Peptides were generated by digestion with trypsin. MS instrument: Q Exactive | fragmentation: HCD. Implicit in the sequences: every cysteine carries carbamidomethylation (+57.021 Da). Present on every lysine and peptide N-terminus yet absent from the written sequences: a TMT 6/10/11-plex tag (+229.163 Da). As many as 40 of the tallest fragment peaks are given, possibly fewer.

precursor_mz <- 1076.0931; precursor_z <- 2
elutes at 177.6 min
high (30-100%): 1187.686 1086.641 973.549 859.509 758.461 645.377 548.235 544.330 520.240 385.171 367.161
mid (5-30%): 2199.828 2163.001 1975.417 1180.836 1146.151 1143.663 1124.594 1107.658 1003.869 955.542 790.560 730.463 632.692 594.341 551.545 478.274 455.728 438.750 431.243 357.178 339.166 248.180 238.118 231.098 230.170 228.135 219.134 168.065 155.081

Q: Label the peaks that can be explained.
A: y2 +SI (219.134), b2 +NS (431.243), b3 +I (544.330), b4 +T (645.377), b5 +L (758.461), b6 +T (859.509), b7 +N (973.549), b8 +L (1086.641), b9 +T (1187.686), b7-H2O (955.542), a5 (730.463), int. PG (155.081), int. NL (228.135), int. TE (231.098), int. TPGT (357.178), int. PGTE (385.171), int. PGTEY (548.235), whole tag (230.170)

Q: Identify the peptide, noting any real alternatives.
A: NSITLTNLTPGTEYVVSI
Estimated confidence: 99%
Other possibilities: none in contention

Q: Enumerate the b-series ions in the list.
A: b2, b3, b4, b5, b6, b7, b8 and b9.

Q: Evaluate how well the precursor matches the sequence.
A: Referenced to the computed m/z of 1076.0910, the error is +2.0 ppm.

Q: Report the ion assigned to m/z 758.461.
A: The peak at m/z 758.461 is assigned to b5, which represents the first 5 residues (NSITL), charge 1+.

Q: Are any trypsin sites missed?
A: Zero.